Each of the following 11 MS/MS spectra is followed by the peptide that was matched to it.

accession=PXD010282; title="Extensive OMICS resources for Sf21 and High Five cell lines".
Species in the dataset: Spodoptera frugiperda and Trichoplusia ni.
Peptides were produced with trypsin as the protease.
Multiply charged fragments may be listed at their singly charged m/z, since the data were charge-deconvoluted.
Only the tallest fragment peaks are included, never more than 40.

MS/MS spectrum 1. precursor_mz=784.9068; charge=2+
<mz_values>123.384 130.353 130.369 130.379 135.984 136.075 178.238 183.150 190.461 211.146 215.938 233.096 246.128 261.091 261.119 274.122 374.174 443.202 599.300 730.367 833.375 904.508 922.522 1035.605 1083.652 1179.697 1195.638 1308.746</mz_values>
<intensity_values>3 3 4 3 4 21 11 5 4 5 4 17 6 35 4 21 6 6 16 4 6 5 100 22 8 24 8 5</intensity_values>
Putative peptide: MELC[Carbamidomethyl]LPLLTTYSK (confidence 0.90)
Chemical formula: C70H117N15O21S2
Mass error: +0.0 ppm
Explained intensity: 74%
Order not fixed by the main ion series: M1-E2, P6-L8, T9-K13
What each peak is: 136.075 (Imm-Y), 183.150 (LP-CO internal), 211.146 (LP internal), 233.096 (a2), 246.128 (LC[Carbamidomethyl]-CO internal), 261.091 (b2), 274.122 (LC[Carbamidomethyl] internal), 374.174 (b3), 599.300 (y5), 904.508 (y8-H2O), 922.522 (y8), 1035.605 (y9), 1195.638 (y10)

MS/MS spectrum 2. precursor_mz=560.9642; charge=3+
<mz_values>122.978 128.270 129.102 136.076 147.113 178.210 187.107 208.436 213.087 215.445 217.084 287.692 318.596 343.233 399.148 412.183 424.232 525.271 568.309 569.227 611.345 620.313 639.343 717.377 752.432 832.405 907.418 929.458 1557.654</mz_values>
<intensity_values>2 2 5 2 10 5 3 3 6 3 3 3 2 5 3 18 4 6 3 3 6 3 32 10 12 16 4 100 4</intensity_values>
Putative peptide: KVPEGGAIPDDASTPVK (confidence 0.90)
Chemical formula: C73H121N19O26
Mass error: -1.3 ppm
Explained intensity: 81%
From protein: BRCA2-interacting transcriptional repressor EMSY (LOC113493186, A0A7E5VEX5)
Taxon: Trichoplusia ni
Order not fixed by the main ion series: K1-G6, D11-T14, P15-V16
What each peak is: 129.102 (y1-H2O), 147.113 (y1), 213.087 (PD internal), 343.233 (y3), 399.148 (PDDA internal), 412.183 (PEGGA internal), 525.271 (PEGGAI internal), 568.309 (b6), 639.343 (b7), 717.377 (y7), 752.432 (b8), 832.405 (y8), 929.458 (y9)

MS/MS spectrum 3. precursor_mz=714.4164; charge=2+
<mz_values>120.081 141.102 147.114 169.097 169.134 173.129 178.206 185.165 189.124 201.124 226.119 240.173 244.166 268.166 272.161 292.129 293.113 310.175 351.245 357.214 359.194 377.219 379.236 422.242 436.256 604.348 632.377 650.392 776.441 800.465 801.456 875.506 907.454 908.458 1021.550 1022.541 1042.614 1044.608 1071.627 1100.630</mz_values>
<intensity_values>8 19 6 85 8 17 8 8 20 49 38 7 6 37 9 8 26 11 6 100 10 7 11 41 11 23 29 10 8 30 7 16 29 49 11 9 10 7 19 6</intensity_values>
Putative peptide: SLAPAPLPQPVPAVA (confidence 0.90)
Chemical formula: C67H110N16O18
Mass error: -0.1 ppm
Explained intensity: 50%
Order not fixed by the main ion series: S1-L2, P4-L7, P8-Q9, P10-V11, P12-A13, V14-A15
What each peak is: 173.129 (a2), 189.124 (y2), 201.124 (b2), 244.166 (a3), 268.166 (VPA internal), 272.161 (b3), 357.214 (y4), 379.236 (PAPL internal), 422.242 (b5-H2O), 436.256 (PLPQ internal), 604.348 (PAPLPQ internal), 632.377 (b7-H2O), 650.392 (b7), 875.506 (b9), 1042.614 (y11-NH3), 1071.627 (b11)

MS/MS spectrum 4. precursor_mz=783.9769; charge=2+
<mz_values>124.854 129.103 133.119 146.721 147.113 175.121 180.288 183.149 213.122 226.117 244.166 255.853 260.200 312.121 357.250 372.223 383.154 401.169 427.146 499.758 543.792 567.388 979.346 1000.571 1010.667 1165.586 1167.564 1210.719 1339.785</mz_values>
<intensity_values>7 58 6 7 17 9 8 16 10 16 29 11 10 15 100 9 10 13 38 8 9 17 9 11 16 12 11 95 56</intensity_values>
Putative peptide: KVEAETTLKPIPIK (confidence 0.90)
Chemical formula: C72H127N17O21
Mass error: +0.0 ppm
Explained intensity: 60%
From protein: WD repeat and HMG-box DNA-binding protein 1 (LOC113502160, A0A7E5WFA3)
Taxon: Trichoplusia ni
Order not fixed by the main ion series: K1-V2, E3-E5, T6-K9, P10-I11
What each peak is: 129.103 (y1-H2O), 147.113 (y1), 260.200 (y2), 357.250 (y3), 567.388 (y5), 1000.571 (b9), 1010.667 (y9), 1210.719 (b11), 1339.785 (y12)

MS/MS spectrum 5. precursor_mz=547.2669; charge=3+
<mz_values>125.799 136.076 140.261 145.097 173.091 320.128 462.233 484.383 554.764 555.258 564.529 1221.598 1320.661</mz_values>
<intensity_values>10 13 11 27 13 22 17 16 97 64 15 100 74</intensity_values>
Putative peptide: TAM[Oxidation]VIGIDSHHDATR (confidence 0.90)
Chemical formula: C67H110N22O24S
Mass error: +0.3 ppm
Explained intensity: 73%
From protein: Piwi-like protein Ago3 (LOC113491833, A0A7E5V964)
Taxon: Trichoplusia ni
Order not fixed by the main ion series: T1-A2, G6-H11, D12-R15
What each peak is: 145.097 (a2), 173.091 (b2), 320.128 (b3), 462.233 (y4), 554.764 (y10 2+), 1221.598 (y11), 1320.661 (y12)

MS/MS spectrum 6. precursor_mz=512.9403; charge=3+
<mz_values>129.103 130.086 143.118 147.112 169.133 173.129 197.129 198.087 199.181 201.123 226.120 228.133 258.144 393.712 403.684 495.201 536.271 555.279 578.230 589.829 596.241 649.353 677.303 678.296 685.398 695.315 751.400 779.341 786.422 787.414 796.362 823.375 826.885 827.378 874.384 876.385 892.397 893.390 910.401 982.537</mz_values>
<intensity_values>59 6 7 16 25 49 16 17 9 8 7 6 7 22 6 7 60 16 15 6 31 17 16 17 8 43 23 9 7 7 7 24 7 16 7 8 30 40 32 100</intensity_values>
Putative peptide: DDKPVPVHLPYEK (confidence 0.99)
Chemical formula: C71H109N17O21
Mass error: +0.4 ppm
Explained intensity: 42%
From protein: Ubiquitin carboxyl-terminal hydrolase (LOC113498863, A0A7E5W2H3)
Taxon: Trichoplusia ni
Order not fixed by the main ion series: D1-K3, P4-V5, P6-V7, P10-E12
What each peak is: 129.103 (y1-H2O), 130.086 (y1-NH3), 147.112 (y1), 258.144 (y2-H2O), 393.712 (y6 2+), 536.271 (y4), 555.279 (b5), 589.829 (y10 2+), 649.353 (y5), 751.400 (b7), 786.422 (y6), 982.537 (y8)

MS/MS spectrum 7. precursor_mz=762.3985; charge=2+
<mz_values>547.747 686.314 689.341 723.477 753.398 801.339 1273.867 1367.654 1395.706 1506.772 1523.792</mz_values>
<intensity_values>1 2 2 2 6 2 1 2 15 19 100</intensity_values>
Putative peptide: RPETSDDRHVLAK (confidence 0.90)
Chemical formula: C63H106N22O22
Mass error: -1.8 ppm
Explained intensity: 76%
From protein: Zinc finger RNA-binding protein isoform X1 (LOC113503285, A0A7E5WJM6)
Taxon: Trichoplusia ni
Order not fixed by the main ion series: R1-D6, R8-H9, V10-A12
What each peak is: 547.747 (b9 2+), 686.314 (b6), 689.341 (b12 2+), 723.477 (y6), 753.398 (parent-H2O 2+), 801.339 (b7), 1523.792 (parent)

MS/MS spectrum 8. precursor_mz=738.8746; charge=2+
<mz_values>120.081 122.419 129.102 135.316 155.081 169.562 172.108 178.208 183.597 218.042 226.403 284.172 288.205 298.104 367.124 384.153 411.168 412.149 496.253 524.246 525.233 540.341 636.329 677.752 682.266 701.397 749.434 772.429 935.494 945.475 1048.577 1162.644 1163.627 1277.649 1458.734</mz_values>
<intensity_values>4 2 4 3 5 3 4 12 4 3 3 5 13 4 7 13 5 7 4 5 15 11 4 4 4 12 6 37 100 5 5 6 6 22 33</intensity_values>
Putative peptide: QADNIYANLGEIR (confidence 0.99)
Chemical formula: C63H101N19O22
Mass error: -1.5 ppm
Explained intensity: 62%
From protein: Uncharacterized protein LOC113505317 isoform X1 (LOC113505317, A0A7E5WSF9)
Taxon: Trichoplusia ni
Order not fixed by the main ion series: Q1-A2, N8-E11, I12-R13
What each peak is: 172.108 (a2), 288.205 (y2), 298.104 (b3-NH3), 411.168 (b4-H2O), 412.149 (b4-NH3), 524.246 (b5-H2O), 525.233 (b5-NH3), 701.397 (y6), 772.429 (y7), 935.494 (y8), 1048.577 (y9), 1162.644 (y10), 1277.649 (y11)

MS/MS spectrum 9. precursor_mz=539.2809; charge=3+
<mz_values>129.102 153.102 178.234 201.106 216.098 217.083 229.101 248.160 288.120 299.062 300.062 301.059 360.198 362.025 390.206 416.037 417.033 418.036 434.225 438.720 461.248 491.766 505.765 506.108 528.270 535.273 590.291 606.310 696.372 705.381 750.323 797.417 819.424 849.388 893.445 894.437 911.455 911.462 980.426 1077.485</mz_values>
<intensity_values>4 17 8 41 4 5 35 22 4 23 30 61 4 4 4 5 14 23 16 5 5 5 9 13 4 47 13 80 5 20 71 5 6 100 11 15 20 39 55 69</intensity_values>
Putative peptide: KHTLSETNVATGETK (confidence 0.99)
Chemical formula: C67H114N20O26
Mass error: -0.3 ppm
Explained intensity: 29%
From protein: Succinate dehydrogenase [ubiquinone] flavoprotein subunit, mitochondrial (LOC113493067, A0A7E5VEH7)
Taxon: Trichoplusia ni
Order not fixed by the main ion series: K1-E6, G12-E13, T14-K15
What each peak is: 129.102 (y1-H2O), 248.160 (y2), 288.120 (TGE internal), 390.206 (b7-H2O 2+), 434.225 (y4), 505.765 (b9 2+), 535.273 (y5), 606.310 (y6), 696.372 (b6), 705.381 (y7), 797.417 (b7), 819.424 (y8), 893.445 (b8-H2O), 894.437 (b8-NH3), 911.455 (b8)

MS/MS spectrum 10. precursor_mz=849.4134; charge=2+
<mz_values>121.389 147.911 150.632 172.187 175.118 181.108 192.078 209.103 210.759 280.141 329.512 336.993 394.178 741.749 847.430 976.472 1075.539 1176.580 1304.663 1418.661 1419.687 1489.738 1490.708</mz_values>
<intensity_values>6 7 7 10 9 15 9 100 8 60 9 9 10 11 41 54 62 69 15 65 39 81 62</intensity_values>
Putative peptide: AHANQTVEASGESLQR (confidence 0.99)
Chemical formula: C68H112N24O27
Mass error: -0.4 ppm
Explained intensity: 77%
From protein: Translation initiation factor eIF2B subunit beta (LOC113492244, A0A7E5VAX0)
Taxon: Trichoplusia ni
Order not fixed by the main ion series: A1-H2, A9-Q15
What each peak is: 175.118 (y1), 181.108 (a2), 209.103 (b2), 280.141 (b3), 394.178 (b4), 847.430 (y8), 976.472 (y9), 1075.539 (y10), 1176.580 (y11), 1304.663 (y12), 1418.661 (y13), 1489.738 (y14)

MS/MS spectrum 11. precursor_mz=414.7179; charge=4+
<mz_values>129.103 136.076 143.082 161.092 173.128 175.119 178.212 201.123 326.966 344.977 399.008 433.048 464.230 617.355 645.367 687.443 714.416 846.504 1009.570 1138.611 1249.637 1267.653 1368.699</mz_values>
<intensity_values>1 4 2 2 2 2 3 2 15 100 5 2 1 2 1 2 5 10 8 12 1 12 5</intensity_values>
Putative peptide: VTSTEEYPHLRPAR (confidence 0.99)
Chemical formula: C72H114N22O23
Mass error: -0.1 ppm
Explained intensity: 30%
Order not fixed by the main ion series: V1-T2, P8-A13
What each peak is: 136.076 (Imm-Y), 173.128 (a2), 175.119 (y1), 201.123 (b2), 846.504 (y7), 1009.570 (y8), 1138.611 (y9), 1249.637 (y10-H2O), 1267.653 (y10), 1368.699 (y11)